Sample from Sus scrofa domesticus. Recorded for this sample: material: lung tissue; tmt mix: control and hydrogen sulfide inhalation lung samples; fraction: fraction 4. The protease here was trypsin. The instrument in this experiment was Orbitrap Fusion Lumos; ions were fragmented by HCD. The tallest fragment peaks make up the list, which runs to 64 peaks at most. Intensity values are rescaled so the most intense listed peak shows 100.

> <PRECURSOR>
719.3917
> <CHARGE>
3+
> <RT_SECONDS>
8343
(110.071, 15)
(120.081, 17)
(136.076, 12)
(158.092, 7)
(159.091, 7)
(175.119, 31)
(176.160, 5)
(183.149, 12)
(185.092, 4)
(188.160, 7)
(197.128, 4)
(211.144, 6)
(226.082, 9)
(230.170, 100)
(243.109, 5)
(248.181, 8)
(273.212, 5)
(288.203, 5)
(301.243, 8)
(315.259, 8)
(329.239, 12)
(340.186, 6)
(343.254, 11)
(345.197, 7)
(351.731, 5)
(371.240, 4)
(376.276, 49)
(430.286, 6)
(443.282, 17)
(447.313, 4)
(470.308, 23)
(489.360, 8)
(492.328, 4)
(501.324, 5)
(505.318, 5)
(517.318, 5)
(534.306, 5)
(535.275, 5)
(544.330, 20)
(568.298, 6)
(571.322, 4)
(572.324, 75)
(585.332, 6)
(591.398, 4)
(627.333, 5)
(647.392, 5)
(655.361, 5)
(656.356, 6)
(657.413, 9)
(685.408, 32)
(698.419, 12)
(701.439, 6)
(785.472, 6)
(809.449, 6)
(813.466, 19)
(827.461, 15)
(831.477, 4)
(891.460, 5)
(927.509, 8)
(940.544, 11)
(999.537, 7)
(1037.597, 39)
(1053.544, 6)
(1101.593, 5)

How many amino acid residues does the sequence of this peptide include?
The peptide has 16 residues.

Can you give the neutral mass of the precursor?
That works out to 2155.153 Da: (m/z − 1.00728) × 3.

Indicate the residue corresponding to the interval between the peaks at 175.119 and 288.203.
A residue mass of 113.084, that of leucine or isoleucine (L/I), matches the observed gap of 113.084.

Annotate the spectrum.
175.119 [y1], 288.203 [y2], 534.306 [y4], 891.460 [y7], 1101.593 [y9], 329.239 [b1], 443.282 [b2], 572.324 [b3], 685.408 [b4], 813.466 [b5], 927.509 [b6], 158.092 [y1-NH3], 371.240 [y3-CH4SO], 470.308 [y4-CH4SO], 585.332 [y5-CH4SO], 698.419 [y6-CH4SO], 827.461 [y7-CH4SO], 940.544 [y8-CH4SO], 1037.597 [y9-CH4SO], 301.243 [a1], 544.330 [a3], 657.413 [a4], 785.472 [a5], 340.186 [internal PLE], 568.298 [internal PLELD], 230.170 [cleaved tag]

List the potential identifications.
1. (tmt)-VNELQNQPLELDVM(ox)LR, 0.99